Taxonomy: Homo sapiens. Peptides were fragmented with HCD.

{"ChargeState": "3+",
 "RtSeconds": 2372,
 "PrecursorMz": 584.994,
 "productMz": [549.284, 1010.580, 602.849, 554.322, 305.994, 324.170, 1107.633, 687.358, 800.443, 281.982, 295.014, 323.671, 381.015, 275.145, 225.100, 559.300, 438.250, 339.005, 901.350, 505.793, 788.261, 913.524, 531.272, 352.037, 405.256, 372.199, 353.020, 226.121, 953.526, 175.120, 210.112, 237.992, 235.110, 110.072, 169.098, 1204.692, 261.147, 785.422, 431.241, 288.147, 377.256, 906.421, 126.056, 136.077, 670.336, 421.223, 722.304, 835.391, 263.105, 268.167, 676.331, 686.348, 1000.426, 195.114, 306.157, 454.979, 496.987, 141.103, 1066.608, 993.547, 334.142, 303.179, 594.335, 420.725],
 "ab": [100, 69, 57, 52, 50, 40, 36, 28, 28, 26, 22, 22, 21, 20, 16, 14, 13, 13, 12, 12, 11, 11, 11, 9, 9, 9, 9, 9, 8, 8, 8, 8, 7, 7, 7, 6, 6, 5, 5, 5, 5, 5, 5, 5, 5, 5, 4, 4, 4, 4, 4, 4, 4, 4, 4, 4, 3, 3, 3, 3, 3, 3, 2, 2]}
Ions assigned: y1 +R (175.12) | y2 +Q (303.18) | y3 +Q (431.24) | y4 +Q (559.30) | y5 +Q (687.36) | y6 +L (800.44) | y7 +L (913.52) | y8 +P (1010.58) | y8++ (505.79) | y9 +P (1107.63) | y9++ (554.32) | y10 +P (1204.69) | y10++ (602.85) | b2 +HS (225.10) | b3 +V (324.17) | b4 +P (421.22) | b5 +Q (549.28) | b5++ (275.15) | b6++ +P (323.67) | b7++ +P (372.20) | b8++ +P (420.73) | b9 +L (953.53) | b10 +L (1066.61) | y5-NH3 (670.34) | y8-NH3 (993.55) | y10-NH3++ (594.34) | b3-H2O (306.16) | b5-H2O (531.27) | internal PP (195.11) | internal PQ (226.12) | immonium H (110.07)
Leading candidate: HSVPQPPPLLQQQQR
Chance of being right: 0.99
Other contenders: nothing close
Molecular formula: C77H125N25O22
Theoretical neutral mass: 1751.9431 Da
Intensity explained: 66%
Bond coverage: 13 of 14
Protein: CUGBP Elav-like family member 5 (CELF5, Q8N6W0)
Residues: 380-394
Organism: Homo sapiens
Measured neutral mass: 1751.960 Da
Order not shown by the fragments: H1-S2